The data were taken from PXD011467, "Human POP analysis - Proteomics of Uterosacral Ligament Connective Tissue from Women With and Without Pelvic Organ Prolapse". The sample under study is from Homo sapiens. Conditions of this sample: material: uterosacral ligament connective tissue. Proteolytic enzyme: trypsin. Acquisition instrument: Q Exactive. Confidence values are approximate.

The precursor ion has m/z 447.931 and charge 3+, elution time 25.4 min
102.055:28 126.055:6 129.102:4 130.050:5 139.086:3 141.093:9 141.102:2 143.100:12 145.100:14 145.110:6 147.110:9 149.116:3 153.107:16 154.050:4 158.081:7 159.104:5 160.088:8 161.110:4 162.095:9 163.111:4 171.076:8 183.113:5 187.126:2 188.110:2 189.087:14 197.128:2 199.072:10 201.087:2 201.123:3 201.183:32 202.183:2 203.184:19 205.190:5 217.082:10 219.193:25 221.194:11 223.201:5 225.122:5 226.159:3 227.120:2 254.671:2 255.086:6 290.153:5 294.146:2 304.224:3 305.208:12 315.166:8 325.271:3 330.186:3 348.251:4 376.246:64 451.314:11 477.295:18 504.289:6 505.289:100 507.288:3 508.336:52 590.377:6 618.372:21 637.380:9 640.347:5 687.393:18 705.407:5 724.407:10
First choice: (itraq8)-AELSEGK(itraq8)
How sure: almost certain, 99%
Mods: an iTRAQ 8-plex tag on the N-terminus and an iTRAQ 8-plex tag on K7
Molecular formula: C44[13C]14H100N14[15N]2O19
Share of listed intensity explained: 58%
Protein: Tropomyosin alpha-1 chain (TPM1, P09493)
Residues: 183-189
Species: Homo sapiens
Order taken from the database: none
Peaks accounted for:
imm(E): 102.055
internal LS-H2O: 183.113
internal SE-CO: 189.087
internal SE-H2O: 199.072
internal LS: 201.123
internal SE: 217.082
y1++: 226.159
y2++: 254.671
whole tag: 305.208
a1: 348.251
b1: 376.246
y1: 451.314
a2: 477.295
b2: 505.289
y2: 508.336
a3: 590.377
b3: 618.372
y3: 637.380
b4-H2O: 687.393
b4: 705.407
y4: 724.407